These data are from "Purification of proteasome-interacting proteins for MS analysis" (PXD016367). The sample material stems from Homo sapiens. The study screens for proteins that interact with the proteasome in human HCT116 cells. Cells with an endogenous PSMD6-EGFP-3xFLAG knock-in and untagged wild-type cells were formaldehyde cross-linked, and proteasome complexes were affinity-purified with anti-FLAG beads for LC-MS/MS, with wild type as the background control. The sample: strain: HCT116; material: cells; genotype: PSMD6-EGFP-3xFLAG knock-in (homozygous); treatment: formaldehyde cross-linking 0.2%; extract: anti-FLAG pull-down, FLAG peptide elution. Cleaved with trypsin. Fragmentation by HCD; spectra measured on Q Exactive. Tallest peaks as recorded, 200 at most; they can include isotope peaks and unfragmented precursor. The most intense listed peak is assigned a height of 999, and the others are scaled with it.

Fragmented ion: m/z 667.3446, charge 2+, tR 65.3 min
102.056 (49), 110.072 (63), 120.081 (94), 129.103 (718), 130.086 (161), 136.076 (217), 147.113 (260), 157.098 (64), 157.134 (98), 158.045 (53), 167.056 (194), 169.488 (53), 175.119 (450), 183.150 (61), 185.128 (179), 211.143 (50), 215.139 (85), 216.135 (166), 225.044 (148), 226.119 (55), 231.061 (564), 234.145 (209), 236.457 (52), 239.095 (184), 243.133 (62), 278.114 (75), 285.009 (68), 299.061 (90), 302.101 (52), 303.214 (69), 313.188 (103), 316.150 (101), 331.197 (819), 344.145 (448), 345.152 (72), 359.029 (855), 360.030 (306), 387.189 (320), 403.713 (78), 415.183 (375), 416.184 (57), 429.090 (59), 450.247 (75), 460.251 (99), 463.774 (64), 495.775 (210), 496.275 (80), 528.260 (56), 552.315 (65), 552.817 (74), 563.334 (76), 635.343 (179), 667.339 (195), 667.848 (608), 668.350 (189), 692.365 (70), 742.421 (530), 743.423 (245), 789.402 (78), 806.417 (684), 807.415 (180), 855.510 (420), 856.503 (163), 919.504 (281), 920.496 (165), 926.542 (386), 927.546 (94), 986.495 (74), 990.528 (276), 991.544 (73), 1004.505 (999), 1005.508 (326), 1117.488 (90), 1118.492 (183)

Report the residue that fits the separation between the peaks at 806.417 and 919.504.
The gap equals 113.087 and corresponds to leucine or isoleucine (L/I), which has a residue mass of 113.084.

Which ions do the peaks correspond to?
y1 +R (175.119), y2 +K (303.214), y3 +M[Oxidation] (450.247), y4 +L (563.334), y6 +NE (806.417), y6++ (403.713), y7 +I (919.504), y7++ (460.251), y8 +A (990.528), y8++ (495.775), y9++ +I (552.315), b2 +N[Deamidated]D (231.061), b3 +I (344.145), b4 +A (415.183), b5 +I (528.260), y6-CH4SO (742.421), y7-CH4SO (855.510), y8-CH4SO (926.542), y8-CH4SO++ (463.774), a3 (316.150), a4 (387.189), prec-CH4SO++ (635.343), prec++ (667.339), Imm-E (102.056), b3 iso1 (345.152), b4 iso1 (416.184), y8++ iso1 (496.275), y9++ iso1 (552.817), y6-CH4SO iso1 (743.423), y6 iso1 (807.415), y8-CH4SO iso1 (927.546)

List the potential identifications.
N[Deamidated]DIAINELM[Oxidation]KR
ID confidence: almost certain